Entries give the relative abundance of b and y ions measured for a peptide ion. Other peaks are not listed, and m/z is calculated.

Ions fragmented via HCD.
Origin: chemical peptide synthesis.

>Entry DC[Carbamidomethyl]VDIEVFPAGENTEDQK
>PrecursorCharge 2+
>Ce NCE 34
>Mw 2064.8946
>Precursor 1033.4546
1088.485 : 100 y_10;
276.065 : 60 b_2;
490.160 : 57 b_4;
1235.554 : 44 y_11;
375.133 : 30 b_3;
147.113 : 16 y_1;
831.355 : 15 b_7;
920.396 : 15 y_8;
1334.622 : 13 y_12;
603.244 : 13 b_5;
732.287 : 11 b_6;
991.433 : 11 y_9;
734.332 : 10 y_6;
390.198 : 8 y_3;
275.171 : 8 y_2;
1463.665 : 7 y_13;
620.289 : 7 y_5
//

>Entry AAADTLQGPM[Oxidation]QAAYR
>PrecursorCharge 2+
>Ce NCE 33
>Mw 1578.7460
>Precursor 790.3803
909.425 : 100 y_8;
1037.483 : 52 y_9;
852.403 : 26 y_7;
143.081 : 20 b_2;
430.193 : 17 b_5;
1150.567 : 16 y_10;
329.146 : 15 b_4;
409.219 : 14 y_3;
480.257 : 13 y_4;
175.119 : 11 y_1;
338.182 : 11 y_2;
543.277 : 10 b_6;
214.119 : 9 b_3;
608.315 : 9 y_5;
1251.615 : 8 y_11;
1366.642 : 5 y_12;
519.245 : 4 y_9++;
671.336 : 3 b_7;
426.705 : 3 y_7++;
728.357 : 3 b_8;
755.350 : 2 y_6;
1437.679 : 2 y_13;
455.216 : 1 y_8++;
575.787 : 1 y_10++;
719.343 : 1 y_13++;
1100.504 : 1 b_11;
626.311 : 1 y_11++;
683.825 : 1 y_12++
//

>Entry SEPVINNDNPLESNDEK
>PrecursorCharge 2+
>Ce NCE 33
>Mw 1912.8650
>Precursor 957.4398
931.437 : 100 y_8;
1388.592 : 71 y_12;
592.257 : 59 y_5;
1501.677 : 47 y_13;
314.135 : 40 b_3;
721.300 : 34 y_6;
1160.507 : 33 y_10;
1274.550 : 29 y_11;
1045.480 : 29 y_9;
217.082 : 23 b_2;
849.402 : 23 y_15++;
413.203 : 22 b_4;
505.225 : 17 y_4;
276.155 : 16 y_2;
147.113 : 12 y_1;
526.287 : 8 b_5;
391.182 : 8 y_3
//

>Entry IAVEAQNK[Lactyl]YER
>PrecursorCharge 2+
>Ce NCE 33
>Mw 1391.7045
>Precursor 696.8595
1109.522 : 100 y_8;
980.480 : 96 y_7;
185.128 : 82 b_2;
1208.591 : 47 y_9;
909.442 : 46 y_6;
781.384 : 44 y_5;
1279.628 : 26 y_10;
175.119 : 21 y_1;
467.225 : 21 y_3;
284.197 : 16 b_3;
667.341 : 14 y_4;
304.162 : 11 y_2;
413.239 : 6 b_4;
490.743 : 2 y_7++;
455.225 : 2 y_6++;
484.277 : 2 b_5;
604.799 : 1 y_9++;
555.265 : 1 y_8++;
1218.600 : 1 b_10;
391.196 : 1 y_5++;
612.335 : 1 b_6;
640.318 : 1 y_10++
//

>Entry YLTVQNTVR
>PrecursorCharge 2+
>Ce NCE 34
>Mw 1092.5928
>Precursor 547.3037
817.453 : 100 y_7;
617.337 : 38 y_5;
716.405 : 27 y_6;
175.119 : 20 y_1;
277.155 : 20 b_2;
489.278 : 13 y_4;
930.537 : 11 y_8;
378.202 : 5 b_3;
375.235 : 4 y_3;
274.187 : 3 y_2;
309.172 : 1 y_5++;
358.706 : 1 y_6++;
245.143 : 1 y_4++
//

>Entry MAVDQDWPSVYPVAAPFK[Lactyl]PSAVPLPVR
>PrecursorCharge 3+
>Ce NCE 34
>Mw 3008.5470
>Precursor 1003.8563
935.567 : 100 y_9;
1379.805 : 58 y_12;
581.377 : 28 y_5;
1450.842 : 11 y_13;
175.119 : 9 y_1;
846.345 : 8 b_7;
1135.683 : 7 y_10;
1129.498 : 7 b_10;
1292.562 : 6 b_11;
838.515 : 6 y_8;
371.240 : 5 y_3;
1521.879 : 5 y_14;
680.445 : 5 y_6;
1282.752 : 5 y_11;
203.085 : 4 b_2;
568.345 : 4 y_10++;
1718.000 : 4 y_16;
690.406 : 4 y_12++;
660.266 : 4 b_6;
751.482 : 3 y_7;
468.287 : 3 y_9++;
1030.430 : 3 b_9;
302.153 : 2 b_3;
417.180 : 2 b_4
//

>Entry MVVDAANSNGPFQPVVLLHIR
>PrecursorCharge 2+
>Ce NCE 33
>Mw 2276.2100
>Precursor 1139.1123
946.620 : 100 y_8;
231.116 : 37 b_2;
1375.821 : 32 y_12;
1318.799 : 31 y_11;
425.262 : 30 y_3;
175.119 : 26 y_1;
651.430 : 25 y_5;
1576.896 : 22 y_14;
750.498 : 20 y_6;
538.346 : 19 y_4;
1489.864 : 19 y_13;
516.249 : 13 b_5;
1690.939 : 13 y_15;
445.212 : 12 b_4;
288.203 : 12 y_2;
1074.678 : 9 y_9;
1761.976 : 8 y_16
//

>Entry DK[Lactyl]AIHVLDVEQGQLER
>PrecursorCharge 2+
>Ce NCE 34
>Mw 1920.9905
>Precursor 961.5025
387.187 : 100 b_3;
175.119 : 93 y_1;
1186.606 : 92 y_10;
1285.675 : 67 y_11;
1422.734 : 57 y_12;
316.150 : 42 b_2;
637.330 : 41 b_5;
958.495 : 37 y_8;
736.399 : 35 b_6;
1073.522 : 34 y_9;
730.384 : 21 y_6;
964.510 : 18 b_8;
859.427 : 17 y_7
//

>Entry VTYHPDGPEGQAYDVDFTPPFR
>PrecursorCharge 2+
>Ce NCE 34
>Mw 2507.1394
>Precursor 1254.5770
175.119 : 100 y_1;
516.293 : 93 y_4;
764.409 : 91 y_6;
978.504 : 83 y_8;
1795.829 : 61 y_16;
501.246 : 52 b_4;
1512.712 : 34 y_13;
1327.632 : 25 y_11;
713.325 : 23 b_6;
201.123 : 21 b_2;
1738.807 : 20 y_15;
1256.595 : 20 y_10;
879.436 : 17 y_7;
617.341 : 15 y_5
//

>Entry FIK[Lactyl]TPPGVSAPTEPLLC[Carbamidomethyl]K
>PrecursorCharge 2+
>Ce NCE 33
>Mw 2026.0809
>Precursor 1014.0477
461.276 : 100 b_3;
147.113 : 25 y_1;
261.160 : 21 b_2;
562.324 : 17 b_4
//

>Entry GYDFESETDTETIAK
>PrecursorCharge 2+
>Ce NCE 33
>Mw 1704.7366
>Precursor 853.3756
1094.521 : 100 y_10;
336.119 : 91 b_3;
221.092 : 49 b_2;
878.447 : 46 y_8;
1223.564 : 44 y_11;
432.282 : 31 y_4;
1007.489 : 29 y_9;
218.150 : 24 y_2;
662.372 : 23 y_6;
777.399 : 23 y_7;
1370.632 : 18 y_12;
1485.659 : 13 y_13;
331.234 : 12 y_3;
147.113 : 10 y_1;
561.324 : 9 y_5;
612.230 : 6 b_5;
483.187 : 4 b_4;
699.262 : 3 b_6
//

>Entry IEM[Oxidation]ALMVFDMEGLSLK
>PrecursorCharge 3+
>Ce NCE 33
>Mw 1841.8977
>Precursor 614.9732
691.857 : 100 y_12++;
147.113 : 65 y_1;
347.229 : 38 y_3;
646.377 : 27 y_6;
243.134 : 21 b_2;
804.399 : 15 b_7;
460.313 : 15 y_4;
705.331 : 13 b_6;
260.197 : 12 y_2;
517.334 : 11 y_5
//

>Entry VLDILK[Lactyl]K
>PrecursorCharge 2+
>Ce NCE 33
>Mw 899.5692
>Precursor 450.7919
688.424 : 100 y_5;
347.229 : 99 y_2;
460.313 : 50 y_3;
213.160 : 42 b_2;
801.508 : 33 y_6;
573.397 : 30 y_4;
328.187 : 14 b_3;
147.113 : 10 y_1
//